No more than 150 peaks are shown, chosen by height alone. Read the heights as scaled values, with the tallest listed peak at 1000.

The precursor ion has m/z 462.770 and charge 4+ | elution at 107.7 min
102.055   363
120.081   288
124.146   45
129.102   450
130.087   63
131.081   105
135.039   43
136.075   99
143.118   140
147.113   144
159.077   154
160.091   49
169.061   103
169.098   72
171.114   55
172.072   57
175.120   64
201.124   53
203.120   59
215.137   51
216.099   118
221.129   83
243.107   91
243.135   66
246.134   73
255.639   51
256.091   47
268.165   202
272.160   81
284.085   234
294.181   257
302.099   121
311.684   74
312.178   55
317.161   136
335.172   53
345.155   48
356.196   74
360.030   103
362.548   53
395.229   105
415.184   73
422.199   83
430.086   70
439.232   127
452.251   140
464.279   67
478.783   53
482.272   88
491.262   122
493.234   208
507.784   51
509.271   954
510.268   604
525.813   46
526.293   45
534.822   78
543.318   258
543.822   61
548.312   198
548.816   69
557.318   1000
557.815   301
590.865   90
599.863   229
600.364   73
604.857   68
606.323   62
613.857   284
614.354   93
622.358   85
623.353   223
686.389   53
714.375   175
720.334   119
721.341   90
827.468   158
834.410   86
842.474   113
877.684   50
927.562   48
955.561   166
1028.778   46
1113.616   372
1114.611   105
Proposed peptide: SALKLVRESELLGGTFK, probability 99%
Theoretical neutral mass: 1847.0516 Da; Cleavages seen: 9 of 16; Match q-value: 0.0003; Protein match: Cytochrome b-c1 complex subunit 2, mitochondrial (QCR2, P07257); Position in protein: 63-79; Taxon: Saccharomyces cerevisiae
Annotated peaks: 102.055 (immonium E), 120.081 (immonium F), 129.102 (y1-H2O), 130.087 (y1-NH3), 131.081 (a2), 143.118 (int LG-CO), 147.113 (y1), 159.077 (b2), 171.114 (int LG), 215.137 (int EL-CO), 216.099 (int GGT), 243.135 (int EL), 246.134 (y5-H2O^2+), 272.160 (b3), 294.181 (y2), 311.684 (y6^2+), 395.229 (y3), 452.251 (y4), 491.262 (y5-H2O), 509.271 (y5), 548.312 (b10-H2O^2+), 548.816 (b10-H2O^2+ 13C), 557.318 (b10^2+), 557.815 (b10^2+ 13C), 604.857 (b11-H2O^2+), 613.857 (b11^2+), 614.354 (b11^2+ 13C), 622.358 (y6), 842.474 (b16-H2O^2+), 1113.616 (b10), 1114.611 (b10 13C)

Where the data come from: Sample organism: Saccharomyces cerevisiae. Recorded for this sample: material: mitochondria. enzyme=trypsin. Mass spectrometer: Orbitrap Exploris 480.